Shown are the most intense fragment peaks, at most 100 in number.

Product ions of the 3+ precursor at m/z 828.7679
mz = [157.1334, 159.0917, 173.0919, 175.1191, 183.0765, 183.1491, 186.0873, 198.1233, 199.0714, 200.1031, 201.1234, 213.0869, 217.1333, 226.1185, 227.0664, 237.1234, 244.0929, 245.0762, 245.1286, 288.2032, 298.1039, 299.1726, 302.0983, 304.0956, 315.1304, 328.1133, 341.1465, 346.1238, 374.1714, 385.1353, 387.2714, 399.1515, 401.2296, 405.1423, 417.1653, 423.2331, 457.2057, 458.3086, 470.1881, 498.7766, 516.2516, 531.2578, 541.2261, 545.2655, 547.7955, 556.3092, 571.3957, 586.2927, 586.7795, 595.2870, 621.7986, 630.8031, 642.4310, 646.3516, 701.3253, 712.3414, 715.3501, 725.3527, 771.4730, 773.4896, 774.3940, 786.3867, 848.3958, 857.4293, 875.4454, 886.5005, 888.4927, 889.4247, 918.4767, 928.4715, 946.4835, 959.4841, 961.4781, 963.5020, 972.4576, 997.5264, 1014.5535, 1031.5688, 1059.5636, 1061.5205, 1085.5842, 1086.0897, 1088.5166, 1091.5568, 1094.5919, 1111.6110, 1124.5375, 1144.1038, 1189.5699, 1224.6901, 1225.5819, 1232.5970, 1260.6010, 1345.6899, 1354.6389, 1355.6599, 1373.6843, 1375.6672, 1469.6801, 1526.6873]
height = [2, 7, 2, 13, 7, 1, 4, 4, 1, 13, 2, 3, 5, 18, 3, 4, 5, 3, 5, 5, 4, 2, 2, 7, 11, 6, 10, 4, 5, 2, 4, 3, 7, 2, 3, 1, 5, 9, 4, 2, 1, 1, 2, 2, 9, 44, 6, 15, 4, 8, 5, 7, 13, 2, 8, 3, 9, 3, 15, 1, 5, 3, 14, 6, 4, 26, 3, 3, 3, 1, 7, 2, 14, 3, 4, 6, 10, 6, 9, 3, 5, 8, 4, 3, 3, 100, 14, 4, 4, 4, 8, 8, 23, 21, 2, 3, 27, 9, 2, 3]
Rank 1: AQDPFRPFETALPQDEALAVLR
Assignment confidence: secure, 99%
Competing matches: none close
Modified residues: none; Error: +0.4 ppm; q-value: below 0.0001; Residues whose order the peaks leave open: A1-Q2, P4-R6, P7-E9
Assigned peaks:
- y10, 1111.6110
- y10^2, 556.3092
- b12, 1373.6843
- y8, 886.5005
- b11, 1260.6010
- a12, 1345.6899
- int(PQ), 226.1185
- y7, 771.4730
- b2, 200.1031
- y1, 175.1191
- y6, 642.4310
- b3, 315.1304
- int(QDP), 341.1465
- y9, 1014.5535
- y10-NH3^2, 547.7955
- y4, 458.3086
- b6, 715.3501
- b10^2, 595.2870
- y19^2 13C, 1086.0897
- int(PFR), 401.2296
- b2-NH3, 183.0765
- b11^2, 630.8031
- y5, 571.3957
- y9-NH3, 997.5264
- int(PF-CO), 217.1333
- y2, 288.2032
- b11-H2O^2, 621.7986
- int(QD), 244.0929
- int(PFE), 374.1714
- y19^2, 1085.5842
- int(PF), 245.1286
- int(PFRPFE), 774.3940
- int(PQ-CO), 198.1233
- int(PQDE), 470.1881
- y3, 387.2714
- b10, 1189.5699
- b3-NH3, 298.1039
- b9, 1088.5166
- y11, 1224.6901
- int(DE), 245.0762
- y10-NH3, 1094.5919
- int(DP), 213.0869
- int(DE-H2O), 227.0664
- y9-H2O^2, 498.7766
- int(PQDEA), 541.2261
- int(TA), 173.0919

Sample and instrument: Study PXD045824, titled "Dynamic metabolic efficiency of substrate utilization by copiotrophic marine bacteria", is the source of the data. Species in the dataset: Alteromonas macleodii and Ruegeria pomeroyi DSS-3. Experimental condition: strain: DSS-3; material: cells; medium: acetate. The sample was digested using trypsin. MS/MS acquired on Orbitrap Fusion.